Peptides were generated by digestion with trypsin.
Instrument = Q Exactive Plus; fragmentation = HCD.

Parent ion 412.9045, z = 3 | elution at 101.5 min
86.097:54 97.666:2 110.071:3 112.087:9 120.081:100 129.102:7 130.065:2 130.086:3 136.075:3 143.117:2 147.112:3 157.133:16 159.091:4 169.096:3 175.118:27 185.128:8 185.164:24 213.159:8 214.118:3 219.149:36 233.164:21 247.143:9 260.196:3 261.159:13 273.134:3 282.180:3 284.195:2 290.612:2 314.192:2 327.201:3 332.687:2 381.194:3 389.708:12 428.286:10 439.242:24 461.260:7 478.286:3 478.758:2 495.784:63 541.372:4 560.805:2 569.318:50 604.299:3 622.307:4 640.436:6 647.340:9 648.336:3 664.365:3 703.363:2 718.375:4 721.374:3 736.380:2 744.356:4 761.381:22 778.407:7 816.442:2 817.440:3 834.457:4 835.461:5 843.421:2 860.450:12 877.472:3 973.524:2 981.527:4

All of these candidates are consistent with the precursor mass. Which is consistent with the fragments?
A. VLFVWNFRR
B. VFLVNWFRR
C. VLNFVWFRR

B fits best.

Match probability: 99%
Fragment ions: 120.081 is Imm-F; 495.784 is y7++; 86.097 is Imm-L/I; 569.318 is y8++; 219.149 is a2; 175.118 is y1; 185.164 is int LV-CO; 439.242 is y6++; 761.381 is y5-NH3; 233.164 is int FL-CO; 261.159 is int FL; 860.450 is y6-NH3; 389.708 is y5++; 247.143 is b2; 112.087 is Imm-R-NH3; 647.340 is y4-NH3; 213.159 is int LV; 778.407 is y5; 461.260 is y3-NH3; 159.091 is Imm-W; 381.194 is y5-NH3++; 604.299 is int NWFR; 327.201 is int LVN; 877.472 is y6; 664.365 is y4; 214.118 is int VN; 478.286 is y3; 973.524 is y7-NH3; 560.805 is y8-NH3++; 332.687 is y4++; 314.192 is y2-NH3